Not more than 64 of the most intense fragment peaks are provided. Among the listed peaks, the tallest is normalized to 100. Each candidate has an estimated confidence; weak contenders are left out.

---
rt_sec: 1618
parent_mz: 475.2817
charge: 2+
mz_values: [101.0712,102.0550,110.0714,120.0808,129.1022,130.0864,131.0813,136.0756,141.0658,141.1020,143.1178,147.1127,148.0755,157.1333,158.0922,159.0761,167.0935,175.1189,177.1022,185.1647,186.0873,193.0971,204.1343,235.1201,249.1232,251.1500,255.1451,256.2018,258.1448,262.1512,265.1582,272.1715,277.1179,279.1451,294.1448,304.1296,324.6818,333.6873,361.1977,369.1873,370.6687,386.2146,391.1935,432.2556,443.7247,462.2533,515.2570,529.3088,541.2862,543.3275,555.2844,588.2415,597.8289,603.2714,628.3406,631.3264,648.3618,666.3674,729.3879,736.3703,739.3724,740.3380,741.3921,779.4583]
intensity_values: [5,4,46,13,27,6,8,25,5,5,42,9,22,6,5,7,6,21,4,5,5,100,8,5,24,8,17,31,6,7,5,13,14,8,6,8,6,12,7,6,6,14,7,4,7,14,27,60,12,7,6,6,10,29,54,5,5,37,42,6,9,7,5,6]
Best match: (+57.02)-LIHPLSGR
Certainty: 0.85
Alternatives: other (0.15)
Formula: C42H72N14O11
Mass error: -1.7 ppm
Bond coverage: 5 of 7
From protein: Adenylate kinase 2, mitochondrial (AK2, F6XJN4)
Residues: 145-152
Measured neutral mass: 948.549 Da
Residues the ladder does not order: L5-G7
Annotation: 110.0714 = imm(H), 143.1178 = a1, 158.0922 = y1-NH3, 175.1189 = y1, 256.2018 = a2, 258.1448 = internal LSG, 265.1582 = y5²⁺, 324.6818 = y6-H2O²⁺, 333.6873 = y6²⁺, 432.2556 = y4, 529.3088 = y5, 648.3618 = y6-H2O, 666.3674 = y6, 779.4583 = y7

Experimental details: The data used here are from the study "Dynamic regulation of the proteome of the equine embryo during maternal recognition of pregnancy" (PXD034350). The origin of the sample is Equus caballus. Digestion: trypsin. Run on Q Exactive HF, fragmented with HCD.